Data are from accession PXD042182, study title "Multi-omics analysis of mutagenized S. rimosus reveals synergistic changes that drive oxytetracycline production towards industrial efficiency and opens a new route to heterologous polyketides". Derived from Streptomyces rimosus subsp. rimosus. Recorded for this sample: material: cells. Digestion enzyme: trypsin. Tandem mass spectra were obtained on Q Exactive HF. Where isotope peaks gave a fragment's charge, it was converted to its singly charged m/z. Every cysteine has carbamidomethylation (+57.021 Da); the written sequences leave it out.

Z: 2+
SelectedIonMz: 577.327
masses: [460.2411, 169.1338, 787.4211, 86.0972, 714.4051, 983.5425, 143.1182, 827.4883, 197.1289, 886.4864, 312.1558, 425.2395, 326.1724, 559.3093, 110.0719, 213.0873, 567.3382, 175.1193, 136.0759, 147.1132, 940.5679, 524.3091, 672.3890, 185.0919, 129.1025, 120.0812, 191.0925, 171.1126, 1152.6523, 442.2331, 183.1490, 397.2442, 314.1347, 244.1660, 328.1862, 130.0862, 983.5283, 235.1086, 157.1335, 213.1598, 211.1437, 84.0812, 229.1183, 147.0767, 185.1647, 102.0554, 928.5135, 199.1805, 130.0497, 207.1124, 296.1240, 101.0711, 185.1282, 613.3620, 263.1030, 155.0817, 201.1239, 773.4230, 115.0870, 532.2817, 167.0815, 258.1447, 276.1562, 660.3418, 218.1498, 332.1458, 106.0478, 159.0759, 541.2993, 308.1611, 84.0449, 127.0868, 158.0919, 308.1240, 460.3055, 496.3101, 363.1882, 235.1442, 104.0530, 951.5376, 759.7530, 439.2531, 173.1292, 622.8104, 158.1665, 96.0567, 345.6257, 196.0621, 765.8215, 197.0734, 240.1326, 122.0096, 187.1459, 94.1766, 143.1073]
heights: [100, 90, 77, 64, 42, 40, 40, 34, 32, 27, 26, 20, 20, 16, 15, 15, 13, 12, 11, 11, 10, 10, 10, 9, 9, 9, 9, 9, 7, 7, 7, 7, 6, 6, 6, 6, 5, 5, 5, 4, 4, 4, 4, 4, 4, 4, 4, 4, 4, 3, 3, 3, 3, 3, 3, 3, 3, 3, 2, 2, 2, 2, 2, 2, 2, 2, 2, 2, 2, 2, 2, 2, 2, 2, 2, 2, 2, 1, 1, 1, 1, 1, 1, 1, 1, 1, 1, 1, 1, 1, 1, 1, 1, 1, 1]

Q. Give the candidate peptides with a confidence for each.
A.
1. GIPVDIVPSEK (prob. 0.99)

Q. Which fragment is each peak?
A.
y1 +K 147.11
y2 +E 276.16
y3 +S 363.19
y4 +P 460.24
y5 +V 559.31
y6 +I 672.39
y7 +D 787.42
y8 +V 886.49
y9 +P 983.54
b2 +GI 171.11
y1-18 129.10
y1-17 130.09
y2-18 258.14
y4-18 442.23
y5-18 541.30
y6-17^2 328.19
a2 143.12
internal PS-18 167.08
internal PV-28 169.13
internal IP-28 183.15
internal PS 185.09
internal IV-28 185.16
internal PV 197.13
internal DI-28 201.12
internal IP 211.14
internal IV 213.16
internal DI 229.12
internal PSE-18 296.12
internal PVD 312.16
internal PSE 314.13
internal IVPS 397.24
internal IPVD 425.24
internal PVDIV 524.31
imm E-18 84.04
imm K-17 84.08
imm L/I 86.10
imm E 102.06

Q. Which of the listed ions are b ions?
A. b2.

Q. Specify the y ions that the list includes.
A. y1, y2, y3, y4, y5, y6, y7, y8 and y9.

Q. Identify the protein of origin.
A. DNA gyrase subunit B (gyrBR2, A0ABY3Z3I6), residues 112 to 122; the same sequence is also encoded elsewhere (other genes: 1).